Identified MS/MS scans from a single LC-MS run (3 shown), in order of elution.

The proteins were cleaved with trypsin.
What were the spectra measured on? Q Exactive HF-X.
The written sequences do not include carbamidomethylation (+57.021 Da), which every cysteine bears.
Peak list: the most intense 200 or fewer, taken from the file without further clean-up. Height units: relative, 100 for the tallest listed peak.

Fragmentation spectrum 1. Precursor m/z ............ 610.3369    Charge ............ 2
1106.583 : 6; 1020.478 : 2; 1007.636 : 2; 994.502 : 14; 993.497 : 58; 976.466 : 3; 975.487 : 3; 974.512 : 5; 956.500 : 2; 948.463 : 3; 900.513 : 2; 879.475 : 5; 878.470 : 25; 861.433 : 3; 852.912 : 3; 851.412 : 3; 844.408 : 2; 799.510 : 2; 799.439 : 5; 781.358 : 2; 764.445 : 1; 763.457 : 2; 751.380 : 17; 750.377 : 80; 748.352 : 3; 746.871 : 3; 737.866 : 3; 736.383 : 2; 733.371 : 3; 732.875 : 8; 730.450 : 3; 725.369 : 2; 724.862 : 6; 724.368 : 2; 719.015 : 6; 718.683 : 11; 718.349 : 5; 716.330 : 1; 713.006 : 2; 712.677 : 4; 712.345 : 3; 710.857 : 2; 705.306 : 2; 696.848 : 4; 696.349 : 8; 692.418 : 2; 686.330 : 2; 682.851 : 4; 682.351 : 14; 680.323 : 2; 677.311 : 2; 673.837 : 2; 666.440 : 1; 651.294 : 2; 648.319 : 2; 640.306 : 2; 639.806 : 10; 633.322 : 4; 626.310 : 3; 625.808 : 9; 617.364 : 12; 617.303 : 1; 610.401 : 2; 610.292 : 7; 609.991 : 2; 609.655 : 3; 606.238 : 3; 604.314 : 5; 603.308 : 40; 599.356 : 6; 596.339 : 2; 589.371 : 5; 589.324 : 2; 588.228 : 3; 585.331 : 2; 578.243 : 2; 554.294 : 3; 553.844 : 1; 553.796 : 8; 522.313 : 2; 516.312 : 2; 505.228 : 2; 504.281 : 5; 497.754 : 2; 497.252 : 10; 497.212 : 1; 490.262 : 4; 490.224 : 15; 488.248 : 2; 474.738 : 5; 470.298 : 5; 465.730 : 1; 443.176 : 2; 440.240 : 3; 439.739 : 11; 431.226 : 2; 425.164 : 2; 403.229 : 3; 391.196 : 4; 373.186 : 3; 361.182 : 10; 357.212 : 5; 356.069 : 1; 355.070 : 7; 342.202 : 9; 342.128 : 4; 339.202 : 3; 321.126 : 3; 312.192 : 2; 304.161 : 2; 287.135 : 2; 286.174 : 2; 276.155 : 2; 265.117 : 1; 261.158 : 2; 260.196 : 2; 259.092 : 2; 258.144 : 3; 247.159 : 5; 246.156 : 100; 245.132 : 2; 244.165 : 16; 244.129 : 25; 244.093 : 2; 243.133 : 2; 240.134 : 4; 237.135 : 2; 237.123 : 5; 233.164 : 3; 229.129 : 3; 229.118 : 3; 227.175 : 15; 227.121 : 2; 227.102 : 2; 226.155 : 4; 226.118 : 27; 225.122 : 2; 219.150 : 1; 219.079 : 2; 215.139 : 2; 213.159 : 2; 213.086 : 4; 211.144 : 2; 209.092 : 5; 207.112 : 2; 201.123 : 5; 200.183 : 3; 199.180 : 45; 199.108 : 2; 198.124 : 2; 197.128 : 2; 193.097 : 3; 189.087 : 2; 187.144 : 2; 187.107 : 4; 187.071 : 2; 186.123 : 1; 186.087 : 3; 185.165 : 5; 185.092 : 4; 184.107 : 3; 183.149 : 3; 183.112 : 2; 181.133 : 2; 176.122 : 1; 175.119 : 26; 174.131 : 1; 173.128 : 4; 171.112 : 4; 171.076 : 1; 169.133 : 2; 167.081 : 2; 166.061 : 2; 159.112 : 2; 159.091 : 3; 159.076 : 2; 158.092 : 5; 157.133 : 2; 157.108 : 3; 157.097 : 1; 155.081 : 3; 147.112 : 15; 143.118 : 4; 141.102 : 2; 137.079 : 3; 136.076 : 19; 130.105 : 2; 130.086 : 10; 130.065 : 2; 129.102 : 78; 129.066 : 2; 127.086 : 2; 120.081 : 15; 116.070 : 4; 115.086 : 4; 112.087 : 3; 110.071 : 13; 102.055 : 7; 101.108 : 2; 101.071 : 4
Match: LLDKFIEDAR
Reliability: 99%
Molecular formula: C55H90N14O17
Identified fragments: {"101.108": "immonium K", "102.055": "immonium E", "112.087": "immonium R-NH3", "120.081": "immonium F", "157.108": "y_1-H2O", "158.092": "y_1-NH3", "159.076": "int(DA-CO)", "175.119": "y_1", "176.122": "y_1 M+1", "187.071": "int(DA)", "199.180": "a_2", "200.183": "a_2 M+1", "201.123": "int(LD-CO)", "215.139": "int(IE-CO)", "225.122": "int(IE-H2O)", "227.175": "b_2", "229.118": "int(LD)", "229.129": "y_2-NH3", "233.164": "int(FI-CO)", "243.133": "int(IE)", "244.129": "int(DK)", "245.132": "int(DK) M+1", "246.156": "y_2", "247.159": "y_2 M+1", "261.158": "int(FI)", "342.202": "b_3", "357.212": "b_6-NH3++", "361.182": "y_3", "391.196": "int(DKF)", "431.226": "y_7-NH3++", "439.739": "y_7++", "440.240": "y_7++ M+1", "470.298": "b_4", "488.248": "y_8-H2O++", "490.224": "y_4", "497.252": "y_8++", "497.754": "y_8++ M+1", "504.281": "int(LDKF)", "505.228": "int(FIED)", "553.796": "y_9++", "554.294": "y_9++ M+1", "589.371": "a_5", "599.356": "b_5-H2O", "603.308": "y_5", "604.314": "y_5 M+1", "617.364": "b_5", "730.450": "b_6", "750.377": "y_6", "751.380": "y_6 M+1", "878.470": "y_7", "879.475": "y_7 M+1", "956.500": "b_8-H2O", "974.512": "b_8", "975.487": "y_8-H2O", "976.466": "y_8-NH3", "993.497": "y_8", "994.502": "y_8 M+1", "1106.583": "y_9"}

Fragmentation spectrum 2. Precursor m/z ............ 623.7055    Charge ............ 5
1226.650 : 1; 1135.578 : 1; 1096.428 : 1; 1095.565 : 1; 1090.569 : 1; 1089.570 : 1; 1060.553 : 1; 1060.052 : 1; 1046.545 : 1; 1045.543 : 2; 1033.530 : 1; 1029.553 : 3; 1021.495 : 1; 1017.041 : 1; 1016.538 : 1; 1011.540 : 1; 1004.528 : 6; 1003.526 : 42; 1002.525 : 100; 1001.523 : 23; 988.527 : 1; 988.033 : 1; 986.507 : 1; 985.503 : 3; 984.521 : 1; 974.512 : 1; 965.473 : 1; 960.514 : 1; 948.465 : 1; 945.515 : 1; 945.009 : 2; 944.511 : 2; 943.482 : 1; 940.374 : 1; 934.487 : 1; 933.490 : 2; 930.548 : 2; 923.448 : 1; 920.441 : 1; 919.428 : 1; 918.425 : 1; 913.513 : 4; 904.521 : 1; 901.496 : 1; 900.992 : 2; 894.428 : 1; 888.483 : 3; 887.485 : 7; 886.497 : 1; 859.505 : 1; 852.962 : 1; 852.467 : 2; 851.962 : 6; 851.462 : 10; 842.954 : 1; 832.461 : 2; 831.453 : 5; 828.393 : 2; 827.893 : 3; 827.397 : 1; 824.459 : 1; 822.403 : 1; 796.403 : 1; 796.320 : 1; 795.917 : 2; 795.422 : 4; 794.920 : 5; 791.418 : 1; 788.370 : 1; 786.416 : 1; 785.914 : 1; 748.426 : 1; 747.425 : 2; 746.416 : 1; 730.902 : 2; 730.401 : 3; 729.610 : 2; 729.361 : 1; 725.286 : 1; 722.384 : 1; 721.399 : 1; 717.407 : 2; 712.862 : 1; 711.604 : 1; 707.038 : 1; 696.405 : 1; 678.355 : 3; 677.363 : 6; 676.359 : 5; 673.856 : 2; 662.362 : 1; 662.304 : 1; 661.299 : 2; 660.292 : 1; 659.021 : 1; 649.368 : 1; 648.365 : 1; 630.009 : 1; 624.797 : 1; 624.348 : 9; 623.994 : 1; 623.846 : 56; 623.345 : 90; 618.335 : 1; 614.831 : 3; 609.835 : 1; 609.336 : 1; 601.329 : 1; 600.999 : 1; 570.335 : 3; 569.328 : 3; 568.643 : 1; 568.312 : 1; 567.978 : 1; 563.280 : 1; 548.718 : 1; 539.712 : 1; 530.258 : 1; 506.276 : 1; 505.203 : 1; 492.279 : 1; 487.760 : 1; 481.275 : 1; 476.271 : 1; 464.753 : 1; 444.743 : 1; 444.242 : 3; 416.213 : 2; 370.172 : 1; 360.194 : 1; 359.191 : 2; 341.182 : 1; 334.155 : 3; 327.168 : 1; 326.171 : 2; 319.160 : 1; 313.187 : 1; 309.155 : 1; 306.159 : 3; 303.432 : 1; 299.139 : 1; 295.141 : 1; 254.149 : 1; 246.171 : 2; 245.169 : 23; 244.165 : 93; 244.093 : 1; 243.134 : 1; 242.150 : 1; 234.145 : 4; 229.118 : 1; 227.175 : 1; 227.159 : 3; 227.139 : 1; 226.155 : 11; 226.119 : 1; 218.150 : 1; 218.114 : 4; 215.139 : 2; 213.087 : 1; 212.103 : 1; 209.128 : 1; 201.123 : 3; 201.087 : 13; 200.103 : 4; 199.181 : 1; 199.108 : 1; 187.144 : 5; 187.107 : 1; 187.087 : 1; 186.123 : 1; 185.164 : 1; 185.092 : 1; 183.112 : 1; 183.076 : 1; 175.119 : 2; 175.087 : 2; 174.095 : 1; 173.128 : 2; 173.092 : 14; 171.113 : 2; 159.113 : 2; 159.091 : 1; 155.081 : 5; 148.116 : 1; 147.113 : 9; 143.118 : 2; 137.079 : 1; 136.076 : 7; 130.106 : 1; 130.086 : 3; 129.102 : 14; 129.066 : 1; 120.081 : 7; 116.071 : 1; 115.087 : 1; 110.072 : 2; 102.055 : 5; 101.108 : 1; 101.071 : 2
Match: AEAGDSHEQASGSSVLELEKGDRVWLESK
Reliability: 90%
Molecular formula: C131H208N38O50
Identified fragments: {"101.071": "immonium Q", "101.108": "immonium K", "102.055": "immonium E", "110.072": "immonium H", "129.102": "y_1-H2O", "130.086": "y_1-NH3", "130.106": "y_1-H2O M+1", "147.113": "y_1", "148.116": "y_1 M+1", "159.091": "immonium W", "173.092": "a_2", "174.095": "a_2 M+1", "183.076": "b_2-H2O", "201.087": "b_2", "234.145": "y_2", "476.271": "y_4", "567.978": "y_14+++", "568.312": "y_14+++ M+1", "568.643": "y_14+++ M+2", "600.999": "y_15+++", "601.329": "y_15+++ M+1", "609.336": "y_10++", "609.835": "y_10++ M+1", "630.009": "y_16+++", "659.021": "y_17+++", "673.856": "y_11++", "707.038": "y_19+++", "721.399": "y_12-H2O++", "730.401": "y_12++", "730.902": "y_12++ M+1", "785.914": "y_13-H2O++", "786.416": "y_13-H2O++ M+1", "794.920": "y_13++", "795.422": "y_13++ M+1", "795.917": "y_13++ M+2", "842.954": "y_14-NH3++", "851.462": "y_14++", "851.962": "y_14++ M+1", "852.467": "y_14++ M+2", "852.962": "y_14++ M+3", "900.992": "y_15++", "901.496": "y_15++ M+1", "944.511": "y_16++", "945.009": "y_16++ M+1", "945.515": "y_16++ M+2", "948.465": "y_26+++", "988.033": "y_17++", "988.527": "y_17++ M+1", "1016.538": "y_18++", "1017.041": "y_18++ M+1", "1060.052": "y_19++", "1060.553": "y_19++ M+1", "1089.570": "y_9", "1090.569": "y_9 M+1", "1095.565": "y_20++"}

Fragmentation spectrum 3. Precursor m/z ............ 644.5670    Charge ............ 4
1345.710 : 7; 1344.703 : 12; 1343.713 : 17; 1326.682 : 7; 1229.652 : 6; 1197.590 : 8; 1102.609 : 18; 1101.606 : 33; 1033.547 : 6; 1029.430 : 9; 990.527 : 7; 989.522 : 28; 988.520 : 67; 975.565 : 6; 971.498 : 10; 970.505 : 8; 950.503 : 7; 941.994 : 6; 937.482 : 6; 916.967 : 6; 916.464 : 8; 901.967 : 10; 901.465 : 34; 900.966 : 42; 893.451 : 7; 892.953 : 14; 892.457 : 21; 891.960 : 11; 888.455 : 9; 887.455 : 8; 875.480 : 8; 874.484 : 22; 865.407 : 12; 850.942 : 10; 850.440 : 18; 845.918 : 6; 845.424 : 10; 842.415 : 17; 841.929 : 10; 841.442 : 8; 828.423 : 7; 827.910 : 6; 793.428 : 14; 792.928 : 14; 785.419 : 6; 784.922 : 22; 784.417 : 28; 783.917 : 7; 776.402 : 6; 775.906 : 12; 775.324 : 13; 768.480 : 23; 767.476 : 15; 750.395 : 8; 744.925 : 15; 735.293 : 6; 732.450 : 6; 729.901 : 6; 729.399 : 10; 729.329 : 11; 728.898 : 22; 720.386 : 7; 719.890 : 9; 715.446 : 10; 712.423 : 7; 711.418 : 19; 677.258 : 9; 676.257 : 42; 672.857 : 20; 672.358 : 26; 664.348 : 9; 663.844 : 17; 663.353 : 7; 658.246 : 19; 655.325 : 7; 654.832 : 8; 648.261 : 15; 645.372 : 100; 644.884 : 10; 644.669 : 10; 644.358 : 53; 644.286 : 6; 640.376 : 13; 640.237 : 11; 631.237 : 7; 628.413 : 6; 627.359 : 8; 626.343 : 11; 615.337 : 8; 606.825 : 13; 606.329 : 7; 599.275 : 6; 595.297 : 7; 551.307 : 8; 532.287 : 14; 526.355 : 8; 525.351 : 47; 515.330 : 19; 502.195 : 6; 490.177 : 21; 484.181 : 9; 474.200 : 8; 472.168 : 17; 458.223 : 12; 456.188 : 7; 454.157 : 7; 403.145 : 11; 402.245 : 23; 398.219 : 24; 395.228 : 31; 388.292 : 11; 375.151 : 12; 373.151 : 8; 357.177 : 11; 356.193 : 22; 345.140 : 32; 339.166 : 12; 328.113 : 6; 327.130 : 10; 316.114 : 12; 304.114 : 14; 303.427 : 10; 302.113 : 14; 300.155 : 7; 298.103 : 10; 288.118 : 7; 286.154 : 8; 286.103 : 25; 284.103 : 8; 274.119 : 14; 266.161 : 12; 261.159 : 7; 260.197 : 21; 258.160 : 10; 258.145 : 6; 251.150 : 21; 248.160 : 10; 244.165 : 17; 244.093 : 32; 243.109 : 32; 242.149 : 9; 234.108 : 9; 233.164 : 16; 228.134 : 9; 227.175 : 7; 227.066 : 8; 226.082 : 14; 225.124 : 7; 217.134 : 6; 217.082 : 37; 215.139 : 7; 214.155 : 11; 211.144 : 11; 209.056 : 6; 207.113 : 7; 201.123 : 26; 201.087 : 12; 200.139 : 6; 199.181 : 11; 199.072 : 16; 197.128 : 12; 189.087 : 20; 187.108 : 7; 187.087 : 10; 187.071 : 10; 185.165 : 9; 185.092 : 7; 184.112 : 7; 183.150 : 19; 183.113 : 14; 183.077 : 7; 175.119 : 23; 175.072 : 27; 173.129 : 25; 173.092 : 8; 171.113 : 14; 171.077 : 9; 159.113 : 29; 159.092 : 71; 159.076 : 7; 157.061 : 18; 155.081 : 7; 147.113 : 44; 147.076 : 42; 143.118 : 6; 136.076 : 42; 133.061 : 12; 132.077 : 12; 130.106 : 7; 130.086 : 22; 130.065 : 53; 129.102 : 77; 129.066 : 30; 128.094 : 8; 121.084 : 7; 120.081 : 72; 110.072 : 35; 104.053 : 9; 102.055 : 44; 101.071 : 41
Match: SSEADWVTDQLNQINYADHKLK
Reliability: 99%
Molecular formula: C112H171N31O39
Identified fragments: {"101.071": "immonium Q", "102.055": "immonium E", "110.072": "immonium H", "129.102": "y_1-H2O", "130.086": "y_1-NH3", "130.106": "y_1-H2O M+1", "136.076": "immonium Y", "147.076": "a_2", "147.113": "y_1", "157.061": "b_2-H2O", "159.076": "int(AD-CO)", "159.092": "immonium W", "173.092": "int(EA-CO)", "173.129": "int(VT-CO)", "175.072": "b_2", "183.077": "int(EA-H2O)", "183.113": "int(VT-H2O)", "187.071": "int(AD)", "189.087": "int(SE-CO)", "199.072": "int(SE-H2O)", "200.139": "int(LN-CO)", "201.087": "int(EA)", "201.123": "int(VT)", "214.155": "int(QL-CO)", "217.082": "int(SE)", "228.134": "int(LN)", "242.149": "int(QL)", "243.109": "int(NQ)", "244.093": "int(DQ)", "258.160": "int(WV-CO)", "260.197": "y_2", "266.161": "int(HK)", "274.119": "int(DW-CO)", "286.103": "b_3-H2O", "286.154": "int(WV)", "288.118": "int(SEA)", "298.103": "int(EAD-H2O)", "302.113": "int(DW)", "304.114": "b_3", "316.114": "int(EAD)", "327.130": "int(TDQ-H2O)", "345.140": "int(TDQ)", "356.193": "int(QLN)", "357.177": "int(DQL)", "373.151": "int(ADW)", "375.151": "b_4", "388.292": "y_3", "403.145": "int(SEAD)", "458.223": "int(TDQL)", "472.168": "b_5-H2O", "490.177": "b_5", "502.195": "int(EADW)", "525.351": "y_4", "526.355": "y_4 M+1", "551.307": "y_9++", "606.329": "y_10-H2O++", "606.825": "y_10-NH3++", "615.337": "y_10++", "640.376": "y_5", "648.261": "a_6", "658.246": "b_6-H2O", "663.353": "y_11-H2O++", "663.844": "y_11-NH3++", "664.348": "y_11-NH3++ M+1", "672.358": "y_11++", "672.857": "y_11++ M+1", "676.257": "b_6", "677.258": "b_6 M+1", "711.418": "y_6", "712.423": "y_6 M+1", "719.890": "y_12-H2O++", "720.386": "y_12-H2O++ M+1", "728.898": "y_12++", "729.399": "y_12++ M+1", "729.901": "y_12++ M+2", "775.324": "b_7", "783.917": "y_13-H2O++", "784.417": "y_13-NH3++", "784.922": "y_13-NH3++ M+1", "785.419": "y_13-NH3++ M+2", "792.928": "y_13++", "793.428": "y_13++ M+1", "841.442": "y_14-H2O++", "841.929": "y_14-NH3++", "850.440": "y_14++", "850.942": "y_14++ M+1", "874.484": "y_7", "875.480": "y_7 M+1", "891.960": "y_15-H2O++", "892.457": "y_15-NH3++", "892.953": "y_15-NH3++ M+1", "893.451": "y_15-NH3++ M+2", "900.966": "y_15++", "901.465": "y_15++ M+1", "901.967": "y_15++ M+2", "941.994": "y_16-NH3++", "950.503": "y_16++", "970.505": "y_8-H2O", "971.498": "y_8-NH3", "988.520": "y_8", "989.522": "y_8 M+1", "990.527": "y_8 M+2", "1101.606": "y_9", "1102.609": "y_9 M+1", "1326.682": "y_11-NH3", "1343.713": "y_11"}